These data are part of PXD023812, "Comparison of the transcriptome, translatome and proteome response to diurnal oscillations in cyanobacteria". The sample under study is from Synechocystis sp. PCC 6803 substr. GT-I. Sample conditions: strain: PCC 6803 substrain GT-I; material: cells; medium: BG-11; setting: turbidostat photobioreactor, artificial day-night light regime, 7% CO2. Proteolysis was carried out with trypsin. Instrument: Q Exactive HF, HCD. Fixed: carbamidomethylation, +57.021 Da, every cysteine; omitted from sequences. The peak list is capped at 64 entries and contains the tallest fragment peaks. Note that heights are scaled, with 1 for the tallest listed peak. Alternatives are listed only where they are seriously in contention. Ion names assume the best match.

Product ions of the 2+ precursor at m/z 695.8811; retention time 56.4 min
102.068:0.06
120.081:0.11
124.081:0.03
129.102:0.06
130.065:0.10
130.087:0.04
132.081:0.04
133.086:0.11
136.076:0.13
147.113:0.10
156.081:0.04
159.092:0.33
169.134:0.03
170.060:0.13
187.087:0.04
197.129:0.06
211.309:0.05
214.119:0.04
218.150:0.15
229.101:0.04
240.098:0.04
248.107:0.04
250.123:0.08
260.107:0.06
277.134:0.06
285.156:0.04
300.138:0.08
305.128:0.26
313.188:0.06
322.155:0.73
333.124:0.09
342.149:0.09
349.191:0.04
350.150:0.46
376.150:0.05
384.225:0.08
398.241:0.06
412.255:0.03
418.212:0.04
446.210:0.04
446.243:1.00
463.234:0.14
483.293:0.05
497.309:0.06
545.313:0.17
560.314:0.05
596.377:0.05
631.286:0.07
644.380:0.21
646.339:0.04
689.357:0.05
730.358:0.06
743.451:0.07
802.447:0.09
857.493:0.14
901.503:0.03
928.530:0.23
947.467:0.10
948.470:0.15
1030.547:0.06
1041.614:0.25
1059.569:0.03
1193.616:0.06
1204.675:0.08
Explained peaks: y(1)-H2O = 129.102, y(1)-NH3 = 130.087, immonium Y = 136.076, y(1) = 147.113, immonium W = 159.092, int(NV) = 214.119, y(2) = 218.150, int(PM) = 229.101, int(ANV) = 285.156, int(PMA) = 300.138, int(NVV) = 313.188, a(2) = 322.155, y(3) = 349.191, b(2) = 350.150, int(ANVV) = 384.225, int(LANV) = 398.241, int(NVVV) = 412.255, y(4) = 446.243, b(3) = 463.234, y(5) = 545.313, b(5)-NH3 = 631.286, y(6) = 644.380, b(6)-NH3 = 730.358, y(7) = 743.451, y(8) = 857.493, y(9) = 928.530, y(10) = 1041.614, y(11) = 1204.675
First choice: WYLANVVVPMAK (near certain)
Mods: none
Error: -0.2 ppm
Matched intensity: 66%
Bonds covered: 11 of 11
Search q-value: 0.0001
Protein: 2-phytyl-1,4-naphtoquinone methyltransferase (menG, P72818)
Order not fixed by the main ion series: none
Probable co-eluting peptide: VPYDILEAISNR, 2+, precursor 695.37. Ions: b(2) = 197.129, y(5) = 560.314, y(6) = 689.357, y(7) = 802.447, y(9) = 1030.547, y(10) = 1193.616